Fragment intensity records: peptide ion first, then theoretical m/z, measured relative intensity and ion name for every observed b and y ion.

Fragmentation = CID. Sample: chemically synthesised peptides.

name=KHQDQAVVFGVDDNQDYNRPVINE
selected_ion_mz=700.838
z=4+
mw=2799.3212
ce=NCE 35
| m/z | abundance | assignment |
| :--- | :--- | :--- |
| 213.1066 | 1 | b5^3 |
| 262.1034 | 17 | y2 |
| 266.1612 | 1 | b2 |
| 302.8312 | 1 | b8^3 |
| 319.1562 | 1 | b5^2 |
| 351.8541 | 1 | b9^3 |
| 354.6748 | 1 | b6^2 |
| 364.2085 | 1 | y6^2 |
| 375.1874 | 11 | y3 |
| 394.2197 | 1 | b3 |
| 404.2090 | 13 | b7^2 |
| 421.2299 | 1 | y7^2 |
| 442.2263 | 1 | b12^3 |
| 453.7432 | 26 | b8^2 |
| 474.2558 | 1 | y4 |
| 480.5686 | 1 | b13^3 |
| 502.7616 | 1 | y8^2 |
| 509.2467 | 2 | b4 |
| 518.5829 | 2 | b14^3 |
| 527.2775 | 28 | b9^2 |
| 555.7881 | 15 | b10^2 |
| 560.2751 | 2 | y9^2 |
| 561.2692 | 13 | b15^3 |
| 571.3086 | 31 | y5 |
| 599.6115 | 8 | b16^3 |
| 605.3224 | 27 | b11^2 |
| 624.3044 | 3 | y10^2 |
| 653.9659 | 7 | b17^3 |
| 662.8359 | 12 | b12^2 |
| 681.3259 | 4 | y11^2 |
| 691.9802 | 18 | b18^3 |
| 708.3423 | 1 | b6 |
| 720.3493 | 6 | b13^2 |
| 727.4097 | 5 | y6 |
| 744.0139 | 39 | b19^3 |
| 776.3648 | 7 | b20^3 |
| 777.3708 | 8 | b14^2 |
| 796.3528 | 4 | y13^2 |
| 807.4108 | 9 | b7 |
| 809.3876 | 100 | b21^3 |
| 841.4526 | 59 | y7 |
| 845.8870 | 8 | y14^2 |
| 874.3977 | 29 | y15^2 |
| 891.4160 | 3 | y23^3 |
| 898.9136 | 20 | b16^2 |
| 906.4792 | 7 | b8 |
| 947.9319 | 22 | y16^2 |
| 980.4452 | 8 | b17^2 |
| 997.4661 | 7 | y17^2 |
| 1004.5160 | 4 | y8 |
| 1037.4667 | 10 | b18^2 |
| 1047.0004 | 1 | y18^2 |
| 1053.5476 | 1 | b9 |
| 1082.5189 | 1 | y19^2 |
| 1110.5691 | 1 | b10 |
| 1115.5172 | 23 | b19^2 |
| 1119.5430 | 3 | y9 |
| 1164.0436 | 1 | b20^2 |
| 1209.6375 | 1 | b11 |
| 1213.5778 | 4 | b21^2 |
| 1247.6014 | 1 | y10 |
| 1324.6644 | 1 | b12 |

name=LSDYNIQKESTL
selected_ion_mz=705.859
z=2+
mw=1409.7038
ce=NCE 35
| m/z | abundance | assignment |
| :--- | :--- | :--- |
| 201.1234 | 1 | b2 |
| 233.1496 | 24 | y2 |
| 316.1503 | 13 | b3 |
| 320.1816 | 7 | y3 |
| 353.1925 | 1 | y6^2 |
| 409.7346 | 1 | y7^2 |
| 449.2242 | 10 | y4 |
| 479.2137 | 11 | b4 |
| 546.2720 | 24 | b9^2 |
| 548.2877 | 15 | y9^2 |
| 577.3192 | 100 | y5 |
| 589.7880 | 22 | b10^2 |
| 593.2566 | 37 | b5 |
| 605.8011 | 7 | y10^2 |
| 640.3119 | 69 | b11^2 |
| 649.3171 | 14 | y11^2 |
| 706.3406 | 1 | b6 |
| 818.4618 | 52 | y7 |
| 834.3992 | 42 | b7 |
| 932.5048 | 45 | y8 |
| 962.4942 | 28 | b8 |
| 1091.5367 | 58 | b9 |
| 1095.5681 | 17 | y9 |
| 1178.5688 | 63 | b10 |
| 1210.5950 | 14 | y10 |
| 1279.6165 | 7 | b11 |
| 1297.6271 | 4 | y11 |

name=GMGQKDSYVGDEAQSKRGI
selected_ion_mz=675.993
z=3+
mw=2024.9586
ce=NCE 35
| m/z | abundance | assignment |
| :--- | :--- | :--- |
| 237.1634 | 1 | y4^2 |
| 246.0907 | 2 | b3 |
| 280.6794 | 1 | y5^2 |
| 309.1392 | 1 | b6^2 |
| 344.7086 | 4 | y6^2 |
| 345.2245 | 13 | y3 |
| 374.1493 | 9 | b4 |
| 380.2272 | 32 | y7^2 |
| 434.1869 | 3 | b8^2 |
| 444.7485 | 44 | y8^2 |
| 473.3195 | 15 | y4 |
| 483.7211 | 6 | b9^2 |
| 502.2442 | 14 | b5 |
| 502.2620 | 14 | y9^2 |
| 512.2318 | 2 | b10^2 |
| 530.7727 | 37 | y10^2 |
| 560.3515 | 47 | y5 |
| 569.7453 | 12 | b11^2 |
| 580.3069 | 26 | y11^2 |
| 617.2712 | 14 | b6 |
| 634.2666 | 8 | b12^2 |
| 661.8386 | 9 | y12^2 |
| 688.4100 | 32 | y6 |
| 704.3032 | 3 | b7 |
| 705.3546 | 49 | y13^2 |
| 733.8145 | 1 | b14^2 |
| 759.4471 | 34 | y7 |
| 762.8681 | 100 | y14^2 |
| 777.3304 | 5 | b15^2 |
| 826.9156 | 96 | y15^2 |
| 841.3779 | 3 | b16^2 |
| 867.3665 | 31 | b8 |
| 888.4897 | 14 | y8 |
| 890.9448 | 7 | y16^2 |
| 919.4285 | 71 | b17^2 |
| 919.4556 | 71 | y17^2 |
| 966.4349 | 24 | b9 |
| 1003.5167 | 8 | y9 |
| 1023.4564 | 5 | b10 |
| 1060.5382 | 26 | y10 |
| 1138.4834 | 29 | b11 |
| 1159.6066 | 4 | y11 |
| 1267.5260 | 9 | b12 |
| 1338.5631 | 5 | b13 |
| 1409.7019 | 2 | y13 |
| 1466.6216 | 1 | b14 |

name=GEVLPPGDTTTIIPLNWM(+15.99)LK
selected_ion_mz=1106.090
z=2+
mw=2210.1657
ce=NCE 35
| m/z | abundance | assignment |
| :--- | :--- | :--- |
| 399.2238 | 1 | b4 |
| 407.2323 | 1 | y3 |
| 496.2766 | 1 | b5 |
| 593.3116 | 1 | y4 |
| 593.3293 | 1 | b6 |
| 650.3508 | 1 | b7 |
| 673.3810 | 1 | y11^2 |
| 707.3545 | 1 | y5 |
| 765.3777 | 1 | b8 |
| 781.4183 | 1 | y13^2 |
| 820.4386 | 1 | y6 |
| 858.4554 | 1 | y15^2 |
| 866.4254 | 1 | b9 |
| 906.9819 | 100 | y16^2 |
| 917.4913 | 23 | y7 |
| 963.5239 | 7 | y17^2 |
| 967.4731 | 1 | b10 |
| 1030.5754 | 8 | y8 |
| 1068.5208 | 1 | b11 |
| 1143.6594 | 2 | y9 |
| 1181.6049 | 6 | b12 |
| 1244.7072 | 2 | y10 |
| 1294.6890 | 15 | b13 |
| 1345.7548 | 1 | y11 |
| 1391.7417 | 1 | b14 |
| 1446.8025 | 2 | y12 |
| 1504.8257 | 1 | b15 |
| 1561.8295 | 1 | y13 |
| 1618.8510 | 1 | y14 |
| 1618.8687 | 1 | b16 |
| 1715.9037 | 2 | y15 |
| 1804.9480 | 1 | b17 |
| 1812.9564 | 8 | y16 |
| 1926.0405 | 1 | y17 |
| 1951.9834 | 1 | b18 |

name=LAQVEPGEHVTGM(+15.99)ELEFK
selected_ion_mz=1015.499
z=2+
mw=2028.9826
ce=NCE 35
| m/z | abundance | assignment |
| :--- | :--- | :--- |
| 294.1812 | 3 | y2 |
| 313.1870 | 5 | b3 |
| 412.2554 | 9 | b4 |
| 423.2238 | 3 | y3 |
| 481.2405 | 3 | b9^2 |
| 535.2654 | 1 | y9^2 |
| 536.3079 | 5 | y4 |
| 541.2980 | 19 | b5 |
| 581.2986 | 1 | b11^2 |
| 638.3508 | 2 | b6 |
| 665.3505 | 4 | y5 |
| 668.3161 | 2 | y11^2 |
| 683.3270 | 2 | b13^2 |
| 695.3723 | 3 | b7 |
| 696.8268 | 2 | y12^2 |
| 745.3532 | 36 | y13^2 |
| 804.3903 | 3 | b15^2 |
| 809.8745 | 6 | y14^2 |
| 812.3859 | 5 | y6 |
| 824.4149 | 9 | b8 |
| 859.4087 | 15 | y15^2 |
| 869.4073 | 20 | y7 |
| 923.4380 | 9 | y16^2 |
| 942.4459 | 10 | b17^2 |
| 958.9565 | 6 | y17^2 |
| 961.4738 | 21 | b9 |
| 970.4550 | 25 | y8 |
| 1060.5422 | 17 | b10 |
| 1069.5234 | 9 | y9 |
| 1161.5898 | 7 | b11 |
| 1206.5823 | 14 | y10 |
| 1218.6113 | 2 | b12 |
| 1335.6249 | 5 | y11 |
| 1365.6467 | 3 | b13 |
| 1392.6464 | 5 | y12 |
| 1489.6991 | 100 | y13 |
| 1494.6893 | 4 | b14 |
| 1607.7734 | 4 | b15 |
| 1618.7417 | 9 | y14 |
| 1717.8102 | 2 | y15 |
| 1736.8159 | 11 | b16 |
| 1845.8688 | 1 | y16 |
| 1883.8844 | 1 | b17 |

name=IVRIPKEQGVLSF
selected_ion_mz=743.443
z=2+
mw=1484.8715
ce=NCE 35
| m/z | abundance | assignment |
| :--- | :--- | :--- |
| 213.1598 | 2 | b2 |
| 253.1183 | 6 | y2 |
| 354.2500 | 1 | b6^2 |
| 366.2024 | 4 | y3 |
| 369.2609 | 71 | b3 |
| 418.7713 | 6 | b7^2 |
| 454.2478 | 21 | y8^2 |
| 465.2708 | 3 | y4 |
| 482.3449 | 100 | b4 |
| 502.7742 | 5 | y9^2 |
| 511.3113 | 8 | b9^2 |
| 522.2922 | 4 | y5 |
| 559.3162 | 5 | y10^2 |
| 560.8455 | 34 | b10^2 |
| 579.3977 | 12 | b5 |
| 617.3875 | 83 | b11^2 |
| 637.3668 | 21 | y11^2 |
| 650.3508 | 13 | y6 |
| 660.9036 | 47 | b12^2 |
| 686.9010 | 12 | y12^2 |
| 707.4927 | 52 | b6 |
| 779.3934 | 4 | y7 |
| 836.5353 | 39 | b7 |
| 907.4883 | 6 | y8 |
| 964.5938 | 36 | b8 |
| 1004.5411 | 49 | y9 |
| 1021.6153 | 29 | b9 |
| 1117.6252 | 15 | y10 |
| 1120.6837 | 39 | b10 |
| 1233.7678 | 5 | b11 |
| 1273.7263 | 4 | y11 |
| 1320.7998 | 1 | b12 |
| 1372.7947 | 1 | y12 |

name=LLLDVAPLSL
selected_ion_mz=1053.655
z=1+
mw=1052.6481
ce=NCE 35
| m/z | abundance | assignment |
| :--- | :--- | :--- |
| 340.2595 | 1 | b3 |
| 429.2708 | 14 | y4 |
| 455.2864 | 1 | b4 |
| 500.3079 | 14 | y5 |
| 554.3548 | 1 | b5 |
| 599.3763 | 2 | y6 |
| 625.3920 | 11 | b6 |
| 714.4033 | 9 | y7 |
| 722.4447 | 9 | b7 |
| 827.4873 | 12 | y8 |
| 835.5287 | 10 | b8 |
| 922.5608 | 100 | b9 |
| 940.5714 | 5 | y9 |

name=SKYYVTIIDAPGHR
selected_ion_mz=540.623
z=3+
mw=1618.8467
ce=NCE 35
| m/z | abundance | assignment |
| :--- | :--- | :--- |
| 175.1190 | 14 | y1 |
| 185.1033 | 1 | y3^2 |
| 190.1024 | 1 | b3^2 |
| 216.1343 | 15 | b2 |
| 233.6297 | 23 | y4^2 |
| 269.1483 | 18 | y5^2 |
| 312.1779 | 4 | y2 |
| 321.1683 | 1 | b5^2 |
| 326.6617 | 13 | y6^2 |
| 369.1993 | 14 | y3 |
| 371.6921 | 4 | b6^2 |
| 379.1976 | 7 | b3 |
| 383.2037 | 23 | y7^2 |
| 428.2342 | 49 | b7^2 |
| 439.7458 | 7 | y8^2 |
| 466.2521 | 97 | y4 |
| 484.7762 | 6 | b8^2 |
| 490.2696 | 100 | y9^2 |
| 537.2892 | 1 | y5 |
| 542.2609 | 1 | b4 |
| 542.2897 | 1 | b9^2 |
| 577.8082 | 7 | b10^2 |
| 621.3355 | 25 | y11^2 |
| 626.3346 | 1 | b11^2 |
| 641.3293 | 16 | b5 |
| 652.3162 | 84 | y6 |
| 702.8671 | 64 | y12^2 |
| 723.3748 | 5 | b13^2 |
| 742.3770 | 19 | b6 |
| 765.4002 | 34 | y7 |
| 855.4611 | 45 | b7 |
| 878.4843 | 5 | y8 |
| 968.5452 | 4 | b8 |
| 979.5320 | 4 | y9 |
| 1078.6003 | 1 | y10 |
| 1083.5721 | 12 | b9 |
| 1154.6093 | 5 | b10 |

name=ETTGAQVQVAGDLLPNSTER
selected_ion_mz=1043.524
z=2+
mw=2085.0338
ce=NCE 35
| m/z | abundance | assignment |
| :--- | :--- | :--- |
| 304.1616 | 1 | y2 |
| 332.1452 | 1 | b3 |
| 389.1667 | 1 | b4 |
| 405.2092 | 1 | y3 |
| 460.2038 | 1 | b5 |
| 492.2412 | 2 | y4 |
| 551.2804 | 1 | y10^2 |
| 586.7990 | 1 | y11^2 |
| 588.2624 | 1 | b6 |
| 606.2842 | 1 | y5 |
| 636.3331 | 1 | y12^2 |
| 687.3308 | 3 | b7 |
| 700.3624 | 1 | y13^2 |
| 703.3369 | 100 | y6 |
| 815.3893 | 2 | b8 |
| 816.4210 | 21 | y7 |
| 849.4445 | 1 | y16^2 |
| 877.9552 | 1 | y17^2 |
| 914.4578 | 6 | b9 |
| 928.4791 | 3 | y18^2 |
| 929.5051 | 9 | y8 |
| 985.4949 | 6 | b10 |
| 1101.5535 | 22 | y10 |
| 1157.5433 | 4 | b12 |
| 1172.5906 | 25 | y11 |
| 1270.6273 | 7 | b13 |
| 1271.6591 | 14 | y12 |
| 1383.7114 | 30 | b14 |
| 1399.7175 | 13 | y13 |
| 1480.7642 | 1 | b15 |
| 1498.7860 | 5 | y14 |
| 1594.8071 | 1 | b16 |
| 1626.8446 | 2 | y15 |
| 1681.8391 | 1 | b17 |
| 1697.8817 | 1 | y16 |
| 1754.9032 | 1 | y17 |
| 1782.8868 | 1 | b18 |
| 1855.9508 | 1 | y18 |
| 1911.9294 | 1 | b19 |